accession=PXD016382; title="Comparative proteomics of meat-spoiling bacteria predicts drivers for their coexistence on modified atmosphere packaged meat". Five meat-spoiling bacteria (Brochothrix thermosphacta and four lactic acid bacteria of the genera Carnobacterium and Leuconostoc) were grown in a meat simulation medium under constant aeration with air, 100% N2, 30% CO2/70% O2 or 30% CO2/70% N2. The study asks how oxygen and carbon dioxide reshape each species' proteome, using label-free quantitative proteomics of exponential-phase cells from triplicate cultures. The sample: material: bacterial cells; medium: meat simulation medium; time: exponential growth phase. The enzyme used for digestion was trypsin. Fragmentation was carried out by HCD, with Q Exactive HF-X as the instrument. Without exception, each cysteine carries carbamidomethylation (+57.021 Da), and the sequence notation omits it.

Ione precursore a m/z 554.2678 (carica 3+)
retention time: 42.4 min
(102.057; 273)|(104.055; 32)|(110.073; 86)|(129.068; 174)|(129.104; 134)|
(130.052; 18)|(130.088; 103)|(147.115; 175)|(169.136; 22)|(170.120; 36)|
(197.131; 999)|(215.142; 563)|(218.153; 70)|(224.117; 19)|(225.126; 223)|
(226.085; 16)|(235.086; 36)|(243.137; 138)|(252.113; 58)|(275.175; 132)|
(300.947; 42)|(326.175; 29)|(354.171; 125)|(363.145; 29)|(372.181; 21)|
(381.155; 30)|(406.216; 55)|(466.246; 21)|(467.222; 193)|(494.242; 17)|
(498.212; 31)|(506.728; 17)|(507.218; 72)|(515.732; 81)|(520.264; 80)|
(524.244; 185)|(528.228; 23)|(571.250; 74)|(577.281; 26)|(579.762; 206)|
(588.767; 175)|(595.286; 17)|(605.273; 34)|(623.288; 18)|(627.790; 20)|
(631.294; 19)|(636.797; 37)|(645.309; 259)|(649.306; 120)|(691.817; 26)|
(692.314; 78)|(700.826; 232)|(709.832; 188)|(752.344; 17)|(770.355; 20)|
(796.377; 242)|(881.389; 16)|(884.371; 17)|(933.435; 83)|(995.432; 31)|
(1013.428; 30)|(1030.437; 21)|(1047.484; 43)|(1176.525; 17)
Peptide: EIELENHFENMGAK, high
Calculated mass: 1659.7563 Da
Precursor mass error: +15.2 ppm
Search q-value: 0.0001
Taxon: Carnobacterium divergens
Observed mass: 1659.782 Da
Residues whose order the peaks leave open: E1-I2
What each peak is:
(102.057; 273) [a1]|(104.055; 32) [imm(M)]|(110.073; 86) [imm(H)]|(129.068; 174) [int. GA]|(129.104; 134) [y1-H2O]|
(130.052; 18) [?]|(130.088; 103) [y1-NH3]|(147.115; 175) [y1]|(169.136; 22) [?]|(170.120; 36) [?]|
(197.131; 999) [?]|(215.142; 563) [a2]|(218.153; 70) [y2]|(224.117; 19) [int. NH-CO]|(225.126; 223) [b2-H2O]|
(226.085; 16) [?]|(235.086; 36) [?]|(243.137; 138) [b2]|(252.113; 58) [int. NH]|(275.175; 132) [y3]|
(300.947; 42) [?]|(326.175; 29) [?]|(354.171; 125) [b3-H2O]|(363.145; 29) [int. ENH-H2O]|(372.181; 21) [b3]|
(381.155; 30) [int. ENH]|(406.216; 55) [y4]|(466.246; 21) [?]|(467.222; 193) [y8(2+)]|(494.242; 17) [int. LENH]|
(498.212; 31) [?]|(506.728; 17) [?]|(507.218; 72) [?]|(515.732; 81) [y9-NH3(2+)]|(520.264; 80) [y5]|
(524.244; 185) [y9(2+)]|(528.228; 23) [int. ENHF]|(571.250; 74) [?]|(577.281; 26) [?]|(579.762; 206) [y10-H2O(2+)]|
(588.767; 175) [y10(2+)]|(595.286; 17) [?]|(605.273; 34) [?]|(623.288; 18) [?]|(627.790; 20) [?]|
(631.294; 19) [y6-H2O]|(636.797; 37) [y11-NH3(2+)]|(645.309; 259) [y11(2+)]|(649.306; 120) [y6]|(691.817; 26) [?]|
(692.314; 78) [?]|(700.826; 232) [y12-H2O(2+)]|(709.832; 188) [y12(2+)]|(752.344; 17) [?]|(770.355; 20) [?]|
(796.377; 242) [y7]|(881.389; 16) [?]|(884.371; 17) [?]|(933.435; 83) [y8]|(995.432; 31) [?]|
(1013.428; 30) [?]|(1030.437; 21) [?]|(1047.484; 43) [y9]|(1176.525; 17) [y10]